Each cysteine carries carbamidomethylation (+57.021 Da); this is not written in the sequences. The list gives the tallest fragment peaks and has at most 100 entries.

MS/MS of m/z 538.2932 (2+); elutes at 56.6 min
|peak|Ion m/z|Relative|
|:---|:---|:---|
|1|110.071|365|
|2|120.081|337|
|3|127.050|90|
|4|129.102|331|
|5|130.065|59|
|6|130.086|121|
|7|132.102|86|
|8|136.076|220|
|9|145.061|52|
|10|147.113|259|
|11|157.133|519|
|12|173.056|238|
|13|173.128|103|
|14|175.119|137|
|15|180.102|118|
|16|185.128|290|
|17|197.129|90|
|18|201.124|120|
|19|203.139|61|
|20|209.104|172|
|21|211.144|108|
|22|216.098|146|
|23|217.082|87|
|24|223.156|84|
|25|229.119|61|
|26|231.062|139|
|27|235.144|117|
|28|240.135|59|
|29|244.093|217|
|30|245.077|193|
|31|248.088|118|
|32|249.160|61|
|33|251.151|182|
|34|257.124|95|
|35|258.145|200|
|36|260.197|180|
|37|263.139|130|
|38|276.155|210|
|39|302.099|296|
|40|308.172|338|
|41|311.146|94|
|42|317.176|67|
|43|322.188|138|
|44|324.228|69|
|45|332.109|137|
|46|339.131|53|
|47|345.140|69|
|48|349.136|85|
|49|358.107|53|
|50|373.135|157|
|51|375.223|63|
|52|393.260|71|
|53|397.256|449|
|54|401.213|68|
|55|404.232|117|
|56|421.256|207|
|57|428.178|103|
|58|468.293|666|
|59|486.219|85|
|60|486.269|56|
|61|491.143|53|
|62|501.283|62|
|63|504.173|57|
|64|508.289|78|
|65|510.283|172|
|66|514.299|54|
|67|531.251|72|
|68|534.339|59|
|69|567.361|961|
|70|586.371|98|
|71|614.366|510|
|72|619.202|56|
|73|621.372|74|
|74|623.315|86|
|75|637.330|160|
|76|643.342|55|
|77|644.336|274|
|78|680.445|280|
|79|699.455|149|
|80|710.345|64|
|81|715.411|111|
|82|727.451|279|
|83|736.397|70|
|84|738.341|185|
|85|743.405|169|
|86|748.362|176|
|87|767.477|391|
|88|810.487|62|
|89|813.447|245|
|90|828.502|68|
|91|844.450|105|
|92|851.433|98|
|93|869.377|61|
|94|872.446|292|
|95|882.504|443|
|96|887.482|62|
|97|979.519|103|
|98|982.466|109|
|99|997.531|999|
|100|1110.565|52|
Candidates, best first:
#1 KFGAPLITND	85%
PTMs: none
Chemical formula: C49H78N12O15
Bond coverage: 6 of 9
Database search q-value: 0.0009
Peak assignments: 614.366 = b6; 120.081 = imm. F; 727.451 = b7; 743.405 = y7; 699.455 = a7; 231.062 = y2-17; 332.109 = y3-17; 248.088 = y2; 404.232 = b4; 586.371 = a6; 349.136 = y3; 828.502 = b8; 501.283 = b5; 810.487 = b8-18

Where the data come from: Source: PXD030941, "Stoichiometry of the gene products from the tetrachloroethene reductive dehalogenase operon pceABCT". The proteins underwent trypsin digestion. Mass spectrometer used: Orbitrap Exploris 480.